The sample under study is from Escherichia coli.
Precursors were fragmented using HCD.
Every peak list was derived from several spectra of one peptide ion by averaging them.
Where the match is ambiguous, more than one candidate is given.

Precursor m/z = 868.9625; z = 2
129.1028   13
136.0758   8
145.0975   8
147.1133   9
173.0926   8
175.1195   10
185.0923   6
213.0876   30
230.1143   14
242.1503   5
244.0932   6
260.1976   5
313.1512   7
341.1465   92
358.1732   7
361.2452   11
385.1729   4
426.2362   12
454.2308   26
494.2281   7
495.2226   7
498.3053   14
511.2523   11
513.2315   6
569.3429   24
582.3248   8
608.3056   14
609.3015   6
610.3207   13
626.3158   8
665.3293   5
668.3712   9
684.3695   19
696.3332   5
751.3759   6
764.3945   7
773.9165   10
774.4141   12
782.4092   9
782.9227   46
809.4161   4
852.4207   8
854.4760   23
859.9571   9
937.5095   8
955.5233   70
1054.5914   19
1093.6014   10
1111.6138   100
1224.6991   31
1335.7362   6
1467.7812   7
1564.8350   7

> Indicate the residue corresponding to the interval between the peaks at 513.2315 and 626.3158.
A gap of 113.0843 fits leucine or isoleucine (L/I), residue mass 113.0841.

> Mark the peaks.
1111.61: y11; 341.15: internal PDQ; 955.52: y9; 782.92: y15^2+; 1224.70: y12; 213.09: internal PD; 454.23: internal PDQL; 569.34: y5; 854.48: y8; 1054.59: y10; 684.37: y6; 608.31: b6-18; 498.31: y4; 610.32: internal PDQLGV; 129.10: y1-18; 774.41: y15-17^2+; 511.25: internal PDQLG; 361.25: y3; 1093.60: y11-18; 773.92: y15-18^2+; 782.41: b8; 147.11: y1; 859.96: prec-18^2+; 668.37: y13-17^2+; 173.09: b2; 145.10: a2; 937.51: y9-18; 626.32: b6; 495.22: b5-18; 764.39: b8-18; 1564.84: y15; 1467.78: y14; 244.09: internal DQ; 513.23: b5; 1335.74: y13-17; 609.30: b6-18 13C; 185.09: internal PD-28; 260.20: y2; 242.15: a3; 665.33: b7-18; 385.17: b4

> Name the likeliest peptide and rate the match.
ATPDQLGVTAVDAHTLK
P(correct): 99%
Alternatives: none found

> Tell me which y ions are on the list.
y1, y2, y3, y4, y5, y6, y8, y9, y10, y11, y12, y14 and y15.

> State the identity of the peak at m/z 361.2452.
Peak m/z 361.2452 -> y3: the last 3 residues (TLK), charge 1+.